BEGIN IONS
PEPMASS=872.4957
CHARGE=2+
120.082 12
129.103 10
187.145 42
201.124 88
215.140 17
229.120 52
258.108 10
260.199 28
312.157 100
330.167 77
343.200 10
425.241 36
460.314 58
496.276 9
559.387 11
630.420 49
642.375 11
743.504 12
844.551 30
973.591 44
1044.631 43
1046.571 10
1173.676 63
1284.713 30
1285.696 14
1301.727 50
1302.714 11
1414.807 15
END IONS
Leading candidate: DITLQEAETIAVSILK (prob. 50%); else DLTLQEAETIAVSILK (prob. 50%)
Annotated peaks for the first candidate:
y1-H2O	129.103
int IT-CO	187.145
a2	201.124
int IT	215.140
b2	229.120
int QE	258.108
y2	260.199
b3-H2O	312.157
b3	330.167
int TLQ	343.200
b4-H2O	425.241
y4	460.314
y5	559.387
y6	630.420
y7	743.504
y8	844.551
y9	973.591
y10	1044.631
y11	1173.676
y12-NH3	1284.713
y12	1301.727
y13	1414.807

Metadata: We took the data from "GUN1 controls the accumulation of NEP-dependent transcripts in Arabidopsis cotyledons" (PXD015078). The biological material was derived from Arabidopsis thaliana. Sample conditions: strain: Col-0; genotype: wild type; material: seedlings (cotyledons); treatment: lincomycin; time: 6 days after sowing; extract: soluble protein fraction. The peptides result from digestion with trypsin. Instrument for these spectra: Q Exactive.